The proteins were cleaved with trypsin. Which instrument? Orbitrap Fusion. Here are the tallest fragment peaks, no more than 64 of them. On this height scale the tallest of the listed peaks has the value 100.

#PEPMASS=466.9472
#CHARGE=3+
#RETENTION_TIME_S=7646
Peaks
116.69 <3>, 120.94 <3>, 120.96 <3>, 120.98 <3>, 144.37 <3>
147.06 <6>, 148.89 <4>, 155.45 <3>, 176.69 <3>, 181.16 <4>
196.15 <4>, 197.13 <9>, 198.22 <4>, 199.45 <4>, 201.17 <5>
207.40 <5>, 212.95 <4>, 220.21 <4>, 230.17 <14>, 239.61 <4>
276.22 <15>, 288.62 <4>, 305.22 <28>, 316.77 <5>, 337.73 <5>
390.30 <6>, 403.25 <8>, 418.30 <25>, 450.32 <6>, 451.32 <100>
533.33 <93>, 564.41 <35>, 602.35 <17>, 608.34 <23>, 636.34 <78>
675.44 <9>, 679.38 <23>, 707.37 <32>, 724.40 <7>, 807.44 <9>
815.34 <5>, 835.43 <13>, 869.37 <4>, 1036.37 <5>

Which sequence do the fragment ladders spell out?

Charge 3+ and m/z 466.9472 put the neutral mass of the precursor at 1397.820 Da.

With a proton (1.007) as the starting point, the b ladder from the N-terminus reads:
b1 418.30: +417.29 = L/I with the terminal +304.21
b2 533.33: +115.03 = D
b3 636.34: +103.01 = C
b4 707.37: +71.03 = A
b5 835.43: +128.06 = Q
Last b ion to MH+ minus water: 545.39 = a gap (could be K(+304.21) + L/I, in either order)

What the steps support is (tmtpro)-LDCAQ[545.39 Da]; they leave the rest open. Leu and Ile weigh the same, so both are written L.

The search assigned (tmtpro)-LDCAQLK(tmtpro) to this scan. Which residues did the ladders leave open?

545.39 Da is LK(tmtpro), whose residues add up to 545.386.
Whole peptide: calculated 1397.820 Da, measured 1397.820.

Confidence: very strong
Peak labels:
451.32  y1
564.41  y2
418.30  b1
533.33  b2
636.34  b3
707.37  b4
835.43  b5
675.44  y3-17
390.30  a1
608.34  a3
679.38  a4
807.44  a5
305.22  whole tag